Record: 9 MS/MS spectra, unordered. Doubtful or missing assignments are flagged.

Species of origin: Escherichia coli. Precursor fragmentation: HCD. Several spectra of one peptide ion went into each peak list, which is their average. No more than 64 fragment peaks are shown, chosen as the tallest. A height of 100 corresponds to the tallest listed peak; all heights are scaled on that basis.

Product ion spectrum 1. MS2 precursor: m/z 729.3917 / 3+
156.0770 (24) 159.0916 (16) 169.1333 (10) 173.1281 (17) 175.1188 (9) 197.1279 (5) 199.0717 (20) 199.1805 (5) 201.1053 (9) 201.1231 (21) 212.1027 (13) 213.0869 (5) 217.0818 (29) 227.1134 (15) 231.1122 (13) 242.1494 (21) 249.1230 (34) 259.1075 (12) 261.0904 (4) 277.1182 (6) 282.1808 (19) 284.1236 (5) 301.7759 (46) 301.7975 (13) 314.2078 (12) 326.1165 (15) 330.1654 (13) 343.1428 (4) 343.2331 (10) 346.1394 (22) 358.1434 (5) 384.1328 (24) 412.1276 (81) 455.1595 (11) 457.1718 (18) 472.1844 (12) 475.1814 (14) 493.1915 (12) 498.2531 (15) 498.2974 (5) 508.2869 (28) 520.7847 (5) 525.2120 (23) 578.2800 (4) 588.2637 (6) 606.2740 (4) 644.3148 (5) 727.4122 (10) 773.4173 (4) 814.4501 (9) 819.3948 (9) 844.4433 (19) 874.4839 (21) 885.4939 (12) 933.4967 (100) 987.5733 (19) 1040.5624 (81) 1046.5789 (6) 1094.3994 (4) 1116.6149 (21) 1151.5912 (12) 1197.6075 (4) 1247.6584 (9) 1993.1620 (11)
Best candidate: EFSEIVSLLQPVAGAHPAIAH (high, 90%)
Formula: C100H156N26O29
Theoretical neutral mass: 2185.1532 Da
Organism: Escherichia coli
Order not fixed by the main ion series: E1-F2, S3-E4, V6-Q10, P11-V12, A13-H16, P17-I19
Fragment matches:
- 156.08: y1
- 227.11: y2
- 249.12: a2
- 259.11: b2-H2O
- 277.12: b2
- 282.18: PAI internal
- 314.21: SLL internal
- 330.17: SEI internal
- 346.14: b3-H2O
- 475.18: b4-H2O
- 493.19: b4
- 508.29: y5
- 520.78: y11++
- 578.28: a5
- 588.26: b5-H2O
- 606.27: b5
- 844.44: y9
- 1040.56: y11
- 1151.59: y12-NH3

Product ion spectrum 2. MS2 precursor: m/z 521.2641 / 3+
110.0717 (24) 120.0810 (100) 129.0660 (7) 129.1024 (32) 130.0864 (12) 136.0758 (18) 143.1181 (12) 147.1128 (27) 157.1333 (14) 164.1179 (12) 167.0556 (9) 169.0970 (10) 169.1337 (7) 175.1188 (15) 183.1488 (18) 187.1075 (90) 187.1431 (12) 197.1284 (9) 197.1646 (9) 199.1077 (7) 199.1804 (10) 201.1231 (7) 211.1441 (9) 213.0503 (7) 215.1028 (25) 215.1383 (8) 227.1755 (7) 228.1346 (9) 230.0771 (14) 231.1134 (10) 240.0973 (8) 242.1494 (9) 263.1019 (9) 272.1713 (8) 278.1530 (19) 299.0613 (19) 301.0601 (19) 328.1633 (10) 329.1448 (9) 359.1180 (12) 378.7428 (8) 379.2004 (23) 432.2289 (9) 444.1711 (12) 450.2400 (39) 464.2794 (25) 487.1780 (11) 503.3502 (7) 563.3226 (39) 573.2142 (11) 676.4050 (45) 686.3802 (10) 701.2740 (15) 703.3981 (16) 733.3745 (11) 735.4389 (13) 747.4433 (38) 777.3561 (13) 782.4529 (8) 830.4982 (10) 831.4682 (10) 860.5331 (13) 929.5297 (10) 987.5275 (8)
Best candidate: DVN[Deamidated]DEQLALIATMK (moderate, 70%); or DVNDEQ[Deamidated]LALIATMK (very low, 30%)
Same sequence; the site is what is uncertain.
Organism: Escherichia coli
Fragment matches (first sequence):
- 129.10: y1-H2O
- 130.09: y1-NH3
- 147.11: y1
- 187.11: a2
- 215.10: b2
- 278.15: y2
- 379.20: y3
- 432.23: y4-H2O
- 450.24: y4
- 563.32: y5
- 676.41: y6
- 747.44: y7
- 860.53: y8

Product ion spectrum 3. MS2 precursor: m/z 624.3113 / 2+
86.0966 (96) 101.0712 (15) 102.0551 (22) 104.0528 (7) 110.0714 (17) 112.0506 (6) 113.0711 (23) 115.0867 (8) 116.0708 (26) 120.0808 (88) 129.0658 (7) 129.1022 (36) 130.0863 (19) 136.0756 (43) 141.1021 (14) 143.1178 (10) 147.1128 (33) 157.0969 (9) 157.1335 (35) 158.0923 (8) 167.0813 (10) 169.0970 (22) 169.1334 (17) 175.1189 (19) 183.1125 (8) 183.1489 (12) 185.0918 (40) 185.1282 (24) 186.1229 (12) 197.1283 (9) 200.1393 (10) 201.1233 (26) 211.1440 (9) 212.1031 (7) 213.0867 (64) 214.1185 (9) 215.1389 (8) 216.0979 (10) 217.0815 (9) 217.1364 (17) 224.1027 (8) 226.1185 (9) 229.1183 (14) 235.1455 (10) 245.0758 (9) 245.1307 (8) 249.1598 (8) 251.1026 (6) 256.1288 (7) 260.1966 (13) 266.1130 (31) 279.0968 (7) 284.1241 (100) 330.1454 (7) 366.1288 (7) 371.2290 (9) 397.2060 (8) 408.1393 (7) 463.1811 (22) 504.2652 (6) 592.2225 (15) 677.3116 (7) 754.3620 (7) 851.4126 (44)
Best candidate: DPALPSYDELK (very high, 99%)
Formula: C56H86N12O20
Theoretical neutral mass: 1246.6081 Da
Organism: Escherichia coli
Order not fixed by the main ion series: D1-P2, S6-Y7, D8-E9
Fragment matches:
- 86.10: immonium L/I
- 102.06: immonium E
- 129.10: y1-H2O
- 130.09: y1-NH3
- 136.08: immonium Y
- 141.10: PA-CO internal
- 147.11: y1
- 157.13: AL-CO internal
- 169.10: PA internal
- 183.15: LP-CO internal
- 185.09: a2
- 185.13: AL internal
- 211.14: LP internal
- 213.09: b2
- 217.08: DE-CO internal
- 245.08: DE internal
- 251.10: SY internal
- 256.13: a3
- 260.20: y2
- 266.11: b3-H2O
- 279.10: YD internal
- 284.12: b3
- 366.13: SYD internal
- 371.23: y3-H2O
- 397.21: b4
- 408.14: YDE internal
- 463.18: PSYD internal
- 504.27: y4
- 592.22: PSYDE internal
- 754.36: y6
- 851.41: y7

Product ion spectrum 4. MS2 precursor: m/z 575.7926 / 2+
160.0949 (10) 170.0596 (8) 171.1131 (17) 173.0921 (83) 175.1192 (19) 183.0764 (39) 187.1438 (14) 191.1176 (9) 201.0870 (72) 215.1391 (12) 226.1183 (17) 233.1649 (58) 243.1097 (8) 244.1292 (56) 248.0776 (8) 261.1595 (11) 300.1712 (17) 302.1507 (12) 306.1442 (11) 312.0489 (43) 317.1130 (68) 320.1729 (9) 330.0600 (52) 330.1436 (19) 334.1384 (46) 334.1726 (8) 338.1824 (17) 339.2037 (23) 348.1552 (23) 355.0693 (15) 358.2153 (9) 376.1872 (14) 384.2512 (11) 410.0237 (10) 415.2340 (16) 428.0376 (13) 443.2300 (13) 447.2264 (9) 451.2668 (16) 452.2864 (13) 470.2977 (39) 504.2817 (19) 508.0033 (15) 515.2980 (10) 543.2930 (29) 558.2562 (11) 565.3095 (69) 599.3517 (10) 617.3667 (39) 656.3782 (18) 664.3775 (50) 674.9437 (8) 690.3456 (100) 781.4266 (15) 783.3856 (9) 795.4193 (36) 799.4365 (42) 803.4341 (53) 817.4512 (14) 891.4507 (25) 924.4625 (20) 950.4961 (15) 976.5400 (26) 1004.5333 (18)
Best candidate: EAFIDKIWE (very high, 99%)
Formula: C55H79N11O16
Theoretical neutral mass: 1149.5706 Da
Organism: Escherichia coli
Order not fixed by the main ion series: E1-A2, D5-K6, W8-E9
Fragment matches:
- 173.09: a2
- 183.08: b2-H2O
- 201.09: b2
- 330.14: b3-H2O
- 334.14: y2
- 348.16: b3
- 376.19: FID internal
- 443.23: b4-H2O
- 447.23: y3
- 470.30: IDKI internal
- 504.28: FIDK internal
- 543.29: DKIW internal
- 558.26: b5-H2O
- 690.35: y5
- 799.44: b7-H2O
- 803.43: y6
- 817.45: b7
- 950.50: y7

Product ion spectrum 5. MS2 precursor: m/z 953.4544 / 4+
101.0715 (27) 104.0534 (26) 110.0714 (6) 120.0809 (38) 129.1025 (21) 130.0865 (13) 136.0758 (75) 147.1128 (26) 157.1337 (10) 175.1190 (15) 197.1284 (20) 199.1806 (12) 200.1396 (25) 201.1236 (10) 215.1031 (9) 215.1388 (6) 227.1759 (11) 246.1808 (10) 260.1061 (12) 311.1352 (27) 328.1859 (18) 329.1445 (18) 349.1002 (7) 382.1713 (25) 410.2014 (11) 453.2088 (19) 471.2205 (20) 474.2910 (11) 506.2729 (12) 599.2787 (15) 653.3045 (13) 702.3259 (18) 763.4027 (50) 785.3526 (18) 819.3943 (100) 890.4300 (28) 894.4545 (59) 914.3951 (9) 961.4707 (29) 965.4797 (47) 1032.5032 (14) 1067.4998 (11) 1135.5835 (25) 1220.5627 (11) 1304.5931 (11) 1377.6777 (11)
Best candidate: EAQAAQWELNYVALDGNIGC[Carbamidomethyl]MVNGAGLAMGTMDIVK (high, 90%)
Formula: C163H260N44O53S4
Theoretical neutral mass: 3809.7885 Da
Organism: Escherichia coli
Order not fixed by the main ion series: E1-Q3, L9-Y11, V12-V22, N23-A25, G26-L27, A28-M29, G30-M32, D33-I34
Fragment matches:
- 101.07: immonium Q
- 104.05: immonium M
- 129.10: y1-H2O
- 130.09: y1-NH3
- 136.08: immonium Y
- 147.11: y1
- 246.18: y2
- 260.11: AMG internal
- 311.14: b3-H2O
- 328.19: DIV internal
- 329.14: b3
- 349.10: GC[Carbamidomethyl]M internal
- 382.17: b4-H2O
- 453.21: b5-H2O
- 471.22: b5
- 474.29: y4
- 599.28: b6
- 763.40: y7
- 785.35: b7
- 914.40: b8
- 965.48: y9
- 1135.58: y11
- 1304.59: b11
- 1377.68: y14

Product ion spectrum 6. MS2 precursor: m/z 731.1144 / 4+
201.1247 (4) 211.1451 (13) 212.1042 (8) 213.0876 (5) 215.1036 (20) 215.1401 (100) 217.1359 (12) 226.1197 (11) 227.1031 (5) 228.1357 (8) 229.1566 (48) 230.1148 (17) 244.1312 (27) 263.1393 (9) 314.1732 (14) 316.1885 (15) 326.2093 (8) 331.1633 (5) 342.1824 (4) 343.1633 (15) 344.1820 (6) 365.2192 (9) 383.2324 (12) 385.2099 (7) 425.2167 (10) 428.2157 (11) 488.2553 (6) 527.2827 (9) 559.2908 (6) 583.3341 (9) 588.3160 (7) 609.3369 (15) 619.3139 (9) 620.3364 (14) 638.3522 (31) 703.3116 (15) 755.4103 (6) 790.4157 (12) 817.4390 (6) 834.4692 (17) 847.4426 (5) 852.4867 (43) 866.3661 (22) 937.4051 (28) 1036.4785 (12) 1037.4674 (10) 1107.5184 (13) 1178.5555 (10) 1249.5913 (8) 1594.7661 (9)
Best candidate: DVVAYAVQN[Deamidated]GIPVPTFAAAVAYYDSYR (very high, 99%)
Formula: C136H197N31O41
Theoretical neutral mass: 2920.4283 Da
Order not fixed by the main ion series: D1-V2, Y5-A6, V7-V13, P14-F16, Y23-D24, S25-R27
Fragment matches:
- 215.10: b2
- 314.17: b3
- 343.16: VQN[Deamidated] internal
- 385.21: b4
- 425.22: y3
- 488.26: PTFAA internal
- 559.29: PTFAAA internal
- 619.31: b6
- 703.31: y5
- 866.37: y6
- 937.41: y7
- 1036.48: y8
- 1037.47: y8 13C
- 1107.52: y9
- 1178.56: y10
- 1249.59: y11
- 1594.77: y14

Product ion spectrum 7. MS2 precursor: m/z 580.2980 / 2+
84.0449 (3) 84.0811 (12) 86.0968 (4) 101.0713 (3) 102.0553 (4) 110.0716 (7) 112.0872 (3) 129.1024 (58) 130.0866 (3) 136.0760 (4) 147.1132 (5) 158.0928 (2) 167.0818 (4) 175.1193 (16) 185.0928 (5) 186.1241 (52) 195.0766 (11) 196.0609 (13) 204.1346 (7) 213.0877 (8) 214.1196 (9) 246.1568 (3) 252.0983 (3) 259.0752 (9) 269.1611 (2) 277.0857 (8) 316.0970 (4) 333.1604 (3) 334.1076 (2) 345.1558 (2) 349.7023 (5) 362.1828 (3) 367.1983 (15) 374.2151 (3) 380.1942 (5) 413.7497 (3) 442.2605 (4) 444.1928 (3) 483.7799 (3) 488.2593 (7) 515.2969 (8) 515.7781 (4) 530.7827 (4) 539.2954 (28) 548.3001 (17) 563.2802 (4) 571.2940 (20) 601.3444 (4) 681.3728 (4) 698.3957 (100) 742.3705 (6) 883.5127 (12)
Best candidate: EM[Oxidation]GKPINQAR (very high, 99%)
Formula: C47H82N16O16S
Theoretical neutral mass: 1158.5815 Da
Organism: Escherichia coli
Order not fixed by the main ion series: none
Fragment matches:
- 84.04: immonium E-H2O
- 84.08: immonium K-NH3
- 86.10: immonium L/I
- 101.07: immonium Q
- 102.06: a1
- 112.09: immonium R-NH3
- 158.09: y1-NH3
- 175.12: y1
- 186.12: GK internal
- 213.09: b2-CH4SO
- 246.16: y2
- 259.08: b2-H2O
- 277.09: b2
- 316.10: b3-H2O
- 333.16: M[Oxidation]GK internal
- 334.11: b3
- 349.70: y6++
- 374.22: y3
- 413.75: y7++
- 442.26: y8++
- 444.19: b4-H2O
- 483.78: y9-CH4SO++
- 488.26: y4
- 515.78: y9++
- 548.30: parent-CH4SO++
- 571.29: parent-H2O++
- 601.34: y5
- 681.37: y6-NH3
- 698.40: y6
- 883.51: y8

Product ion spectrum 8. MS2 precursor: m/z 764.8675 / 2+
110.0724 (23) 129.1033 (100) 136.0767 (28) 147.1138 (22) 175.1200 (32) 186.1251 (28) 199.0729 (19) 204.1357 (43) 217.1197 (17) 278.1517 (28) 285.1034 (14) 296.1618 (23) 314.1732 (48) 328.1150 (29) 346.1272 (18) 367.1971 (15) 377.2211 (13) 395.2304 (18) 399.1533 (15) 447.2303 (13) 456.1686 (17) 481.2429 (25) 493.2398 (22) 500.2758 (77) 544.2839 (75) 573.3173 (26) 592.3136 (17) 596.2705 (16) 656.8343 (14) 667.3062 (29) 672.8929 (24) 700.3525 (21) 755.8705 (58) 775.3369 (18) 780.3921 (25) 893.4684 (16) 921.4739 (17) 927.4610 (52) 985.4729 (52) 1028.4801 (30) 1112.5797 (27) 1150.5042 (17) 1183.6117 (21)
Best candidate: ESEAGKFLADNYGK (very high, 99%)
Formula: C67H101N17O24
Theoretical neutral mass: 1527.7205 Da
Organism: Escherichia coli
Order not fixed by the main ion series: G5-K6
Fragment matches:
- 129.10: y1-H2O
- 136.08: immonium Y
- 147.11: y1
- 186.13: y2-H2O
- 199.07: b2-H2O
- 204.14: y2
- 328.12: b3-H2O
- 346.13: b3
- 367.20: y3
- 399.15: b4-H2O
- 447.23: FLAD internal
- 481.24: y4
- 592.31: y11++
- 596.27: y5
- 656.83: y12++
- 667.31: y6
- 700.35: y13++
- 755.87: parent-H2O++
- 780.39: y7
- 927.46: y8
- 1112.58: y10
- 1183.61: y11

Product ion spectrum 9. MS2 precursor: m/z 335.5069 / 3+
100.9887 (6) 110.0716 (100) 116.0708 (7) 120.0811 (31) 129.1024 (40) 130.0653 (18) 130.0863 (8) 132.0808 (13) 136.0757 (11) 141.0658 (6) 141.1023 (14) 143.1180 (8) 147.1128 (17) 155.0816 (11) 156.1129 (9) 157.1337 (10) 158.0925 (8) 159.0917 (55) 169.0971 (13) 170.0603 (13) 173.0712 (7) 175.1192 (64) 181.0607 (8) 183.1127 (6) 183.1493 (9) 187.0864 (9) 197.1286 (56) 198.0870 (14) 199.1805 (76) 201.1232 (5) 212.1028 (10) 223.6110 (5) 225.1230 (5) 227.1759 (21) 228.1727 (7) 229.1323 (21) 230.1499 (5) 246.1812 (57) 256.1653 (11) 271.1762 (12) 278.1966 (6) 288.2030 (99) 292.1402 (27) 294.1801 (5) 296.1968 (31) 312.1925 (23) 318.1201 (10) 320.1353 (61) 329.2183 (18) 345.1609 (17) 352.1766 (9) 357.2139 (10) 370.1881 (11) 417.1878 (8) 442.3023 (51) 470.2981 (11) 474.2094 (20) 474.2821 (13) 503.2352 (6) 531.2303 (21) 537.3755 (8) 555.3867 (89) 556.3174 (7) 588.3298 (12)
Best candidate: E[Glu->pyro-Glu]AHPGGWLR (very high, 99%)
Formula: C46H65N15O11
Theoretical neutral mass: 1003.4988 Da
Organism: Escherichia coli
Order not fixed by the main ion series: E1-H3
Fragment matches:
- 110.07: immonium H
- 155.08: a2
- 158.09: y1-NH3
- 159.09: immonium W
- 175.12: y1
- 212.10: PGG internal
- 229.13: y3-NH3++
- 271.18: y2-NH3
- 288.20: y2
- 292.14: a3
- 320.14: b3
- 417.19: b4
- 474.21: b5
- 474.28: y3
- 503.24: a6
- 531.23: b6
- 588.33: y5